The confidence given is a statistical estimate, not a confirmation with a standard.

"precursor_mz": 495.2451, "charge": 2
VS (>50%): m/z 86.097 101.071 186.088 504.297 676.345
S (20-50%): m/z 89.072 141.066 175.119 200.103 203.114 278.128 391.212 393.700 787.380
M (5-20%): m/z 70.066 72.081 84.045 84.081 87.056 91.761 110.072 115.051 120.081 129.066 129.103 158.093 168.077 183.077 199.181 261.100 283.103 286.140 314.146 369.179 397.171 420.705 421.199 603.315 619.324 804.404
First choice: GGAQGDLLCR
Match probability: 99%
PTMs: none | Formula: C39H68N14O14S | Precursor error: -0.4 ppm | Matched intensity: 74% | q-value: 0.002 | Protein's organism: Escherichia coli | Order not shown by the fragments: none
Fragment ions: {"84.045": "imm Q-NH3", "86.097": "imm L/I", "87.056": "a2", "101.071": "imm Q", "115.051": "b2", "129.066": "internal GA", "158.093": "a3", "168.077": "b3-H2O", "175.119": "y1", "186.088": "b3", "200.103": "internal AQ", "261.100": "y2-NH3", "278.128": "y2", "286.140": "internal GDL", "314.146": "b4", "391.212": "y3", "393.700": "y7-H2O++", "504.297": "y4", "619.324": "y5", "676.345": "y6", "787.380": "y7-NH3", "804.404": "y7"}

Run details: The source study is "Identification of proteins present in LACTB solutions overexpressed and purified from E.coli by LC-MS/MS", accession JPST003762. The material is from Escherichia coli. Recorded for this sample: material: purified recombinant LACTB protein solution; genotype: wild-type LACTB. The peptides result from digestion with trypsin. Fragment spectra were generated by HCD and measured on Q Exactive.